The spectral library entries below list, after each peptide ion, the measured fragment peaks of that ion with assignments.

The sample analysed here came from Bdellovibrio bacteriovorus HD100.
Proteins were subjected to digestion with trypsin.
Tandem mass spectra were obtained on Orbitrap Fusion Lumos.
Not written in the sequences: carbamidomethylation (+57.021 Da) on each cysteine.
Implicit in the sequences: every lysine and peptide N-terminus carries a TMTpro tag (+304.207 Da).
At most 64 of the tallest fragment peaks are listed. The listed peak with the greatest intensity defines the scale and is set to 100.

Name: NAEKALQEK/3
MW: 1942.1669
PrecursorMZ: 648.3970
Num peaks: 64
226.815 17
226.831 12
230.170 6
232.177 6
233.180 9
305.215 9 whole tag
369.263 3
388.288 7
433.291 7
451.320 20 y1
454.811 3
465.585 4
468.811 9
497.321 8
547.845 7
561.843 29 b5^2+
576.384 6
577.380 4
580.363 14 y2
616.348 14
618.384 16 b6^2+
639.388 7
642.723 6 p-NH3^3+
682.414 14 b7^2+
691.395 5 y3-NH3
704.443 4
708.421 17 y3
732.940 4
737.516 5
745.393 3
746.936 6 b8^2+
776.477 3
819.987 11
821.504 12 y4
856.005 11
883.014 12
891.524 100
894.031 19
905.530 3
906.020 4
936.620 3
961.544 8
1007.567 12
1074.625 3
1078.610 7
1122.677 6 b5
1135.645 4
1136.630 3
1189.641 7
1202.683 3
1206.670 6
1235.762 4 b6
1331.726 7
1363.822 4 b7
1423.732 3
1478.825 4
1549.865 7
1603.882 5
1604.867 5
1620.905 44
1622.901 34
1630.934 11
1634.935 7
1648.907 5
Posterior probability: 0.95

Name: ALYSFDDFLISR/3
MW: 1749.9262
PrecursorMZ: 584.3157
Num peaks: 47
120.081 71 Imm-F
136.075 42 Imm-Y
175.118 15 y1
207.112 14 SF-CO internal
217.133 5
226.810 9
226.825 60
235.107 17 SF internal
243.382 5
245.124 7 y2-NH3
260.097 4
262.151 16 y2
263.102 10 FD internal
305.215 8 whole tag
348.257 7 a1
350.133 6 SFD internal
358.208 5 y3-NH3
375.233 27 y3
376.251 49 b1
378.128 20 FDD internal
418.298 4
451.320 5
461.341 10 a2
477.027 4
488.318 40 y4
489.335 100 b2
491.212 7 DDFL internal
547.339 5
602.284 4
611.909 4
612.922 4
624.406 10 a3
635.385 51 y5
651.392 6
652.398 64 b3
675.398 15
721.419 38 b4-H2O
739.429 35 b4
745.373 7
750.413 47 y6
788.485 12
847.428 6 y7-H2O
865.439 53 y7
1012.512 20 y8
1081.525 5 y9-H2O
1099.539 18 y9
1116.555 13 b7
Posterior probability: 0.99

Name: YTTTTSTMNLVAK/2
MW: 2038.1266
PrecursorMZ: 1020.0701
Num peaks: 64
226.821 33
230.170 20
232.177 6
233.179 13
305.213 25 whole tag
388.287 12
440.283 27 a1
451.319 80 y1
468.277 63 b1
521.771 9
522.356 100 y2
541.330 5 a2
569.325 30 b2
621.424 45 y3
652.362 6 b3-H2O
670.371 25 b3
710.364 7
734.508 16 y4
745.336 5
753.409 10 b4-H2O
771.419 23 b4
848.550 25 y5
854.458 6 b5-H2O
855.456 7 b5-H2O M+1
872.464 26 b5
941.489 12 b6-H2O
959.500 15 b6
979.591 12 y6
998.551 12
1011.565 25 p-NH3^2+
1042.528 15 b7-H2O
1043.532 15 b7-H2O M+1
1060.542 13 b7
1061.550 19
1081.640 10
1167.672 10 y8
1168.667 16
1173.575 9 b8-H2O
1191.589 10 b8
1192.587 14 b8 M+1
1268.720 8 y9
1269.718 12 y9 M+1
1278.640 5
1305.627 31 b9
1306.629 41 b9 M+1
1307.613 6
1370.769 9
1390.712 6 a10
1391.723 7 a10 M+1
1418.711 27 b10
1419.716 35 b10 M+1
1471.818 5
1517.783 17 b11
1518.782 28 b11 M+1
1571.859 9 y12
1572.860 14 y12 M+1
1588.819 6 b12
1589.812 17
1735.919 5
1868.001 7
1878.009 10
1878.997 66
1882.017 10
1884.012 27
Posterior probability: 0.99